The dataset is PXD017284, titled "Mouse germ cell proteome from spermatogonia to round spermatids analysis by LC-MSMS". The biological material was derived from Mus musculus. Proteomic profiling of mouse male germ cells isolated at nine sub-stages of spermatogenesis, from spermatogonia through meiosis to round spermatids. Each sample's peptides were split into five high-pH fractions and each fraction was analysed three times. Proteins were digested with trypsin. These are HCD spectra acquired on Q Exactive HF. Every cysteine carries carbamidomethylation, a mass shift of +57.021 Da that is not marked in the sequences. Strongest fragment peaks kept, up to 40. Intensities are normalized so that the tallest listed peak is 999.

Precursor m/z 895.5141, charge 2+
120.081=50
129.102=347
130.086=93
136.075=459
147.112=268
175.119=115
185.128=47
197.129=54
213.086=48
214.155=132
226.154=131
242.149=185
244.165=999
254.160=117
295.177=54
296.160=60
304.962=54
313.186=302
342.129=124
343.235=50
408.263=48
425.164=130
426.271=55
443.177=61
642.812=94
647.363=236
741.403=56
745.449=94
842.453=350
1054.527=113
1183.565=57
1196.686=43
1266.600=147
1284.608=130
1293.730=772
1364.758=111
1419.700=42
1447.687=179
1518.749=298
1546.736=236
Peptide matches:
* QLALAPGGTHVVALVSTR (probable, 90%)
Share of listed intensity explained: 32%
Bond coverage: 7 of 17
From protein: WD repeat-containing protein 81 (Wdr81, Q5ND34)
Residues: 44-61
Neutral mass: 1789.014 Da
Assigned peaks: {"y1": 175.119, "y7": 745.449, "y12": 1196.686, "y13": 1293.730, "y13++": 647.363, "y14": 1364.758, "b2": 242.149, "b3": 313.186, "b4": 426.271, "b3-H2O": 295.177, "b3-NH3": 296.160, "b4-H2O": 408.263, "a2": 214.155}